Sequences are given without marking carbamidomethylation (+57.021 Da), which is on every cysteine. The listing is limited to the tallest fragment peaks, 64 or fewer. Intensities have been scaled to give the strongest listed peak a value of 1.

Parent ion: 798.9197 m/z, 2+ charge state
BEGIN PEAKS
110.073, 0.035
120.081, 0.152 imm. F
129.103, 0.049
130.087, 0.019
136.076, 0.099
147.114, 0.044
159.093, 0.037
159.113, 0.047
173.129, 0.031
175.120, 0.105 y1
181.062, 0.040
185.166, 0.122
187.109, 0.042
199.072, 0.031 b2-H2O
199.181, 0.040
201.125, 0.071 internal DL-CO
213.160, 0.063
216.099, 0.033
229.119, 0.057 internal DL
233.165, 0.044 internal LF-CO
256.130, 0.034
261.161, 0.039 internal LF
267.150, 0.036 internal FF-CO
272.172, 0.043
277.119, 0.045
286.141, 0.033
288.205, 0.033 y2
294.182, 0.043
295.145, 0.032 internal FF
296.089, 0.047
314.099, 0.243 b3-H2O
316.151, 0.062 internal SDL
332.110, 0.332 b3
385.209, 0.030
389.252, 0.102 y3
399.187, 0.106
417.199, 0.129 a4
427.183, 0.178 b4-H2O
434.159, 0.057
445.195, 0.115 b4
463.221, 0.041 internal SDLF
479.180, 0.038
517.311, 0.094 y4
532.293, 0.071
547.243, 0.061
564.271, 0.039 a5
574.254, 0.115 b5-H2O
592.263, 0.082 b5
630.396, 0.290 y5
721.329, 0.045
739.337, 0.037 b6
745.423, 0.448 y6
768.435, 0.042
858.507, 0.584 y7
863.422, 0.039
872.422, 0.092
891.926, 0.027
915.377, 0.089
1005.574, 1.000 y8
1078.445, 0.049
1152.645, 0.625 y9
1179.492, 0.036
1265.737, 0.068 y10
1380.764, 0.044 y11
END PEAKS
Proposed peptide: ESDLFFLDLQTLR - very high, 99%
Modifications: none | Formula: C73H113N17O23 | Precursor mass error: +3.3 ppm | Backbone bonds with an ion: 11 of 12 | Precursor neutral mass: 1595.825 Da

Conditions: This sample is of Homo sapiens origin. Peptides were produced with trypsin as the protease. The peptide ions were fragmented by HCD.